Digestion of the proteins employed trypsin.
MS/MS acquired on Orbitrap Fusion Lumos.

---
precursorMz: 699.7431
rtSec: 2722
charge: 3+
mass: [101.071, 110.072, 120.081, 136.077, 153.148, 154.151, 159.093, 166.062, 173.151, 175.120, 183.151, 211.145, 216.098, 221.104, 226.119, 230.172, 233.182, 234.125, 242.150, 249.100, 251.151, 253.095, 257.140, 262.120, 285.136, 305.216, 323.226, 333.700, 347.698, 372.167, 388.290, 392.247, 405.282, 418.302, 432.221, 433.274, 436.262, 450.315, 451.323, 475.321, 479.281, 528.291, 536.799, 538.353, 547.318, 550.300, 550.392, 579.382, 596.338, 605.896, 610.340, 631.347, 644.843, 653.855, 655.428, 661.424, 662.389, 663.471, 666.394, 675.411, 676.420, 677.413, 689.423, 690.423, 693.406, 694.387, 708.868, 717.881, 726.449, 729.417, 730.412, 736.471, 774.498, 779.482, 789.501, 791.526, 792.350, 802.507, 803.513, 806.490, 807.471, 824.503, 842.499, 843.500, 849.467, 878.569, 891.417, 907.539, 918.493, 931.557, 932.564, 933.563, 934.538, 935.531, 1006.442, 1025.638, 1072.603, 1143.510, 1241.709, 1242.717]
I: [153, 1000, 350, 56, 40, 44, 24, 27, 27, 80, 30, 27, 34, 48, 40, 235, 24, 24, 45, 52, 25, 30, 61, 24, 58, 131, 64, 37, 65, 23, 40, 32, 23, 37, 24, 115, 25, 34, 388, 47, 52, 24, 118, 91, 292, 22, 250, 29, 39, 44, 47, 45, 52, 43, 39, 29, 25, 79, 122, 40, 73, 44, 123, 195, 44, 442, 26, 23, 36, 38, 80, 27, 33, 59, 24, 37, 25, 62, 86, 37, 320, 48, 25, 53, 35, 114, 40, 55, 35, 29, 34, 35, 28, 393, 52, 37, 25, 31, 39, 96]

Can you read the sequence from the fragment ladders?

Taking the precursor at m/z 699.7431 with its charge of 3+, we get a neutral mass of 2096.207 Da.

Series: y; read from: C-terminus; start: water plus a proton (19.018):
y1 451.323: +432.305 = K(+304.21)
y2 550.392: +99.069 = V
y3 663.471: +113.079 = L/I
y5 878.569: +215.098 = a gap consistent with N + T, or Q + S
y6 1025.638: +147.069 = F
Delta mass, final y ion to intact peptide (MH+): 1071.58 = an unresolved gap

Beginning at a proton (1.007), read the b ions from the N-terminus:
b1 433.274: +432.267 = Q with the terminal +304.21
b2 547.318: +114.044 = N
b3 694.387: +147.069 = F
b4 807.471: +113.084 = L/I
b5 935.531: +128.060 = Q

b 935.531 plus y 1025.638 differs from the neutral mass plus two protons by 137.05 = H

That gives [TMTpro]-QNFLQHF<215.098>LVK[TMTpro]; these steps do not settle the rest. L is written for L/I.

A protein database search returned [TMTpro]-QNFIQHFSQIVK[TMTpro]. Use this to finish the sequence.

- SQ: calculated 215.091, observed 215.098
Its calculated mass is 2096.203 Da, and the precursor gives 2096.207.

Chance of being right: 0.99
Peak identities: 101.071 imm(Q), 110.072 imm(H), 120.081 imm(F), 216.098 internal SQ, 234.125 internal NF-CO, 242.150 internal IQ, 257.140 internal HF-CO, 262.120 internal NF, 285.136 internal HF, 305.216 tag ion, 372.167 internal HFS, 405.282 a1+, 433.274 b1+, 451.323 y1+, 528.291 b6-NH3++, 536.799 b6++, 547.318 b2+, 550.392 y2+, 610.340 b7++, 644.843 b8-H2O++, 653.855 b8++, 663.471 y3+, 666.394 a3+, 694.387 b3+, 708.868 b9-H2O++, 717.881 b9++, 779.482 a4+, 807.471 b4+, 878.569 y5+, 907.539 a5+, 935.531 b5+, 1025.638 y6+